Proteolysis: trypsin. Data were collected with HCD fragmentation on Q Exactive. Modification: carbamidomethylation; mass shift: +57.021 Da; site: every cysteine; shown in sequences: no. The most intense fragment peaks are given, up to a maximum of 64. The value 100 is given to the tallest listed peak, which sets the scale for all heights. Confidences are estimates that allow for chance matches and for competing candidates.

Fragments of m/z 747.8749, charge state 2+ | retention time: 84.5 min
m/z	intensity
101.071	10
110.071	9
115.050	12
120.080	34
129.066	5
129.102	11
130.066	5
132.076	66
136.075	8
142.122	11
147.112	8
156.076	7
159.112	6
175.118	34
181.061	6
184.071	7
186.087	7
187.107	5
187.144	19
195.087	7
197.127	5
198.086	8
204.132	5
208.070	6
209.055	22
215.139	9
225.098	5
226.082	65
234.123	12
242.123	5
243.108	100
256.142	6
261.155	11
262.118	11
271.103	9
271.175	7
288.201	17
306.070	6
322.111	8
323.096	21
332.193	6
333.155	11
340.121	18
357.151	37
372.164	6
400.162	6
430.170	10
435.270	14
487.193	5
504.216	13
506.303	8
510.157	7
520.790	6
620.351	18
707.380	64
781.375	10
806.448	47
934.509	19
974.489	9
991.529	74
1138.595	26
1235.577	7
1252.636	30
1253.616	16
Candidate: NQNFGQVSNAFIR (confidence 99%)
Modifications: none
Elemental formula: C65H99N21O20
Mass error: -1.5 ppm
Matched intensity: 65%
Backbone bonds with an ion: 11 of 12
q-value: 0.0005
Precursor neutral mass: 1493.735 Da
Stretches of unproven order: N1-Q2
Fragment ions: 243.108: b2 | 991.529: y9 | 226.082: b2-NH3 | 707.380: y6 | 806.448: y7 | 357.151: b3 | 175.118: y1 | 120.080: immonium F | 1252.636: y11 | 1138.595: y10 | 934.509: y8 | 620.351: y5 | 340.121: b3-NH3 | 288.201: y2 | 435.270: y3 | 504.216: b4 | 234.123: int(NF-CO) | 262.118: int(NF) | 333.155: int(FGQ) | 101.071: immonium Q | 506.303: y4 | 271.175: y2-NH3 | 186.087: int(GQ) | 159.112: int(VS-CO) | 332.193: int(AFI) | 225.098: b2-H2O | 487.193: b4-NH3 | 187.107: int(VS)